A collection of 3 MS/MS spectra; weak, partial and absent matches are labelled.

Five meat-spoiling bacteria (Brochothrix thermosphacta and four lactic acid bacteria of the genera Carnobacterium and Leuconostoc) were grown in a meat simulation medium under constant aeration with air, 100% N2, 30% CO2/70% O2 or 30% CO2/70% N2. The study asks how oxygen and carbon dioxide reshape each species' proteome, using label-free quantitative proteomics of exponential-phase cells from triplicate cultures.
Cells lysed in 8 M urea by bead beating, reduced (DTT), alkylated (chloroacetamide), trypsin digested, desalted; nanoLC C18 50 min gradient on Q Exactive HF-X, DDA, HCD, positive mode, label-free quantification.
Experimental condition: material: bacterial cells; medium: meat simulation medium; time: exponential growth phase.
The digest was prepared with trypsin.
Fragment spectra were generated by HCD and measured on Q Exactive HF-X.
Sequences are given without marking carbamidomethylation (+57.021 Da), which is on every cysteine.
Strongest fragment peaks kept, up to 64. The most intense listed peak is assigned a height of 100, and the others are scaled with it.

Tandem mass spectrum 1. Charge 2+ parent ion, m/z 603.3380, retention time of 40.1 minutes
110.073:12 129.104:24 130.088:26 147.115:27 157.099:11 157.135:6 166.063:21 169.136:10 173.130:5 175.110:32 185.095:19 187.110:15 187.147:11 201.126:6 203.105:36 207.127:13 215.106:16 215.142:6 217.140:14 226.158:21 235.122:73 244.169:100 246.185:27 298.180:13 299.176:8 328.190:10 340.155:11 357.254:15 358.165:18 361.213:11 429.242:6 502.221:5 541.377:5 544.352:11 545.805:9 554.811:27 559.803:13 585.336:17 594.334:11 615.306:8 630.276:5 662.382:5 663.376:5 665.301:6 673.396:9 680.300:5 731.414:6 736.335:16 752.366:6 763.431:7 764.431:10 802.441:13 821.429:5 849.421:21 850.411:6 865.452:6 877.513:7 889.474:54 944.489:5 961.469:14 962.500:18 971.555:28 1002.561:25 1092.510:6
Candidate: PHSEVDAILPK
Estimated confidence: 0.75
Next best: PHTDVDAILPK (0.20)
Neutral mass: 1204.661 Da
Peaks accounted for, taking the likeliest candidate:
110.073  H immonium
129.104  y1-H2O
130.088  y1-NH3
147.115  y1
187.110  int(VD-CO)
207.127  a2
215.106  int(VD)
226.158  y2-H2O
235.122  b2
244.169  y2
357.254  y3
541.377  y5
545.805  y10-H2O++
554.811  y10++
594.334  p-H2O++
665.301  b6
736.335  b7
821.429  a8
849.421  b8
944.489  b9-H2O
962.500  b9
971.555  y9

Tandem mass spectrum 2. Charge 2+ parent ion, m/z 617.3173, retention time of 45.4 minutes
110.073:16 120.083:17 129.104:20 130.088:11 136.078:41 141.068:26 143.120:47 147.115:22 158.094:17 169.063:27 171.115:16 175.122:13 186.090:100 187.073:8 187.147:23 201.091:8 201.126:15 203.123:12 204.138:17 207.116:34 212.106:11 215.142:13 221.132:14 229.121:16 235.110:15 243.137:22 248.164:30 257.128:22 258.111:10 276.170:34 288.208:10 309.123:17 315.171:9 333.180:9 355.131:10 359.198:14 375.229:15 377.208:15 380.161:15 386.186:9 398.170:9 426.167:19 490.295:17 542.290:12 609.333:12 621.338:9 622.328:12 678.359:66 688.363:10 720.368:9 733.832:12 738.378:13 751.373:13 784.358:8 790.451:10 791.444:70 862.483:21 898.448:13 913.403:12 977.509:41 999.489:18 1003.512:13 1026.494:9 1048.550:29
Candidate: ANAN(deam)ALGMIETK
Estimated confidence: 0.99
Modified residues: deamidation on N4
Error: +10.5 ppm
Bond coverage: 10 of 11
Neutral mass: 1232.620 Da
Residues the ladder does not order: A1-N2
Peaks accounted for:
129.104  y1-H2O
130.088  y1-NH3
143.120  int(LG-CO)
147.115  y1
158.094  a2
169.063  b2-NH3
171.115  int(LG)
186.090  b2
187.073  int(AN(deam))
215.142  int(IE-CO)
243.137  int(IE)
248.164  y2
257.128  b3
258.111  int(AN(deam)A)
355.131  b4-NH3
359.198  y3-H2O
377.208  y3
426.167  b5-NH3
490.295  y4
621.338  y5
678.359  y6
791.444  y7
862.483  y8
977.509  y9
1048.550  y10

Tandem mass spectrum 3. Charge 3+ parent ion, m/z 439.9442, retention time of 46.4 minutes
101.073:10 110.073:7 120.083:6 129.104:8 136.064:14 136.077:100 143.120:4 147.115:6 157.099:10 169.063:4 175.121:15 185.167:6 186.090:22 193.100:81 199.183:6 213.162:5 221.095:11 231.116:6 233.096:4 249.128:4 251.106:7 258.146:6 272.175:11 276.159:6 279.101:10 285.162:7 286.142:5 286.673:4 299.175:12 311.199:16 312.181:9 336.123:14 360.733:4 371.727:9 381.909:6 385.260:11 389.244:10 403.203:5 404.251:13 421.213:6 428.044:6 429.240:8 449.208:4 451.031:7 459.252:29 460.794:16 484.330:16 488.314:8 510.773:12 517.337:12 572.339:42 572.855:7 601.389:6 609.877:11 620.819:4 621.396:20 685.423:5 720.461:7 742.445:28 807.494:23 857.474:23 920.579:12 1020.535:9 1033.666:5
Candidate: VGQLLSVHVIPR
Estimated confidence: 0.99
Modified residues: none
Error: +13.6 ppm
Bond coverage: 11 of 11
Neutral mass: 1316.811 Da
Residues the ladder does not order: none
Peaks accounted for:
101.073  Q immonium
110.073  H immonium
129.104  a2
157.099  b2
175.121  y1
272.175  y2
285.162  b3
299.175  int(GQL)
311.199  y5++
360.733  y6++
385.260  y3
404.251  y7++
460.794  y8++
484.330  y4
517.337  y9++
572.855  y10-NH3++
609.877  y11++
621.396  y5
720.461  y6
807.494  y7
920.579  y8
1033.666  y9